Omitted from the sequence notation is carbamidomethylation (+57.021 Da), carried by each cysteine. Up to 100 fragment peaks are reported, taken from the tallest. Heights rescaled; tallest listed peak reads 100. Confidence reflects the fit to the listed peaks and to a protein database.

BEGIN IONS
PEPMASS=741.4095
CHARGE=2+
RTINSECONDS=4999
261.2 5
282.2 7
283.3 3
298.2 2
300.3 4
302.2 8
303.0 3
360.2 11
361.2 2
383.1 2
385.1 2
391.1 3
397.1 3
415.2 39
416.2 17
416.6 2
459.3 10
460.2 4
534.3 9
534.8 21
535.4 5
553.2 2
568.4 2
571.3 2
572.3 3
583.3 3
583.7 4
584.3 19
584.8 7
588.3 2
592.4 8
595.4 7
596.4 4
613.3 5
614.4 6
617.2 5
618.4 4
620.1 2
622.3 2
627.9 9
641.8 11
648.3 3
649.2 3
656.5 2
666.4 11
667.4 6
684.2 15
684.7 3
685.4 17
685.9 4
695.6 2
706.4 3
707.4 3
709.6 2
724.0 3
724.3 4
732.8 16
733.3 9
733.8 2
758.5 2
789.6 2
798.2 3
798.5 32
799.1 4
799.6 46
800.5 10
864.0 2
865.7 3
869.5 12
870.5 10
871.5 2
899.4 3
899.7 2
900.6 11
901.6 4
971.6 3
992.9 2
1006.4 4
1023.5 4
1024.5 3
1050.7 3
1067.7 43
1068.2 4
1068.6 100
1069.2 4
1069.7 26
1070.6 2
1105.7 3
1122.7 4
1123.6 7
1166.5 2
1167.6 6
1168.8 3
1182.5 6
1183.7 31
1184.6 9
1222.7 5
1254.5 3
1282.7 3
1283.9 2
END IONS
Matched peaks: 261.2 -> y2 +NK | 360.2 -> y3 +V | 459.3 -> y4 +V | 588.3 -> y5 +E | 798.5 -> y7 +PL | 1067.7 -> y10 +PAT | 534.8 -> y10(2+) | 641.8 -> y12(2+) +VD | 300.3 -> b3 +ISV | 415.2 -> b4 +D | 583.3 -> b6 +PA | 684.2 -> b7 +T | 1023.5 -> b10 +PLE | 1122.7 -> b11 +V | 571.3 -> y5-17 | 282.2 -> b3-18 | 666.4 -> b7-18 | 361.2 -> y3 13C | 667.4 -> b7-18 13C
Putative peptide: ISVDPATPLEVVNK, probability 0.95
PTMs: none
Molecular formula: C66H112N16O22
Bond coverage: 9 of 13
Source protein: GH16 domain-containing protein (AB1Y20_003071, A0AB34JCJ9)
Organism: Prymnesium parvum

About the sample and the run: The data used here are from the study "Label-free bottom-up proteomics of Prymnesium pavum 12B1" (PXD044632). The sample material stems from Prymnesium parvum. Conditions of this sample: strain: 12B1; material: lyophilized cell pellet; extract: tryptic peptides (urea/SDS lysate). Protein cleavage by trypsin. Fragmentation by CID; spectra measured on Orbitrap Fusion. Fragments were measured at unit resolution, so match them within 0.5 m/z.